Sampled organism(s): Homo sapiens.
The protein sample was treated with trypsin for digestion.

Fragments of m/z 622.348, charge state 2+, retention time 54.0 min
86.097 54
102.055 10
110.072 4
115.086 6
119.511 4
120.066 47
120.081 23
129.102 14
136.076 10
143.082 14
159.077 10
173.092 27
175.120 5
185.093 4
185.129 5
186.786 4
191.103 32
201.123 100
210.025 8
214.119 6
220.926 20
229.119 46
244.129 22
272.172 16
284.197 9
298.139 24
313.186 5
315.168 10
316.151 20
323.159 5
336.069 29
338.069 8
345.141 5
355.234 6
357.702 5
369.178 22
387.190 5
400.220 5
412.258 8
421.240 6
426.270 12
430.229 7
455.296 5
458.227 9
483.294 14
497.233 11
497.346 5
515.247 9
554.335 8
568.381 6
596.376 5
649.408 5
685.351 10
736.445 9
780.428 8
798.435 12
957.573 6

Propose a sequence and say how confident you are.
  DLSAAGIGLLAAAT, 0.99

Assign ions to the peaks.
y1: 120.066
y2: 191.103
b2: 229.119
b3: 316.151
b4: 387.190
b5: 458.227
b6: 515.247
b8: 685.351
b9: 798.435
y1-18: 102.055
y2-18: 173.092
y3-18: 244.129
y4-18: 315.168
b3-18: 298.139
b4-18: 369.178
b6-18: 497.233
b9-18: 780.428
a2: 201.123
a5: 430.229
int. AA-28: 115.086
int. AA: 143.082
int. SA: 159.077
int. LA: 185.129
int. AAA: 214.119
int. IGL: 284.197
int. AAGI: 313.186
int. GLLA: 355.234
immonium L/I: 86.097

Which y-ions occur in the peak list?
y1 and y2.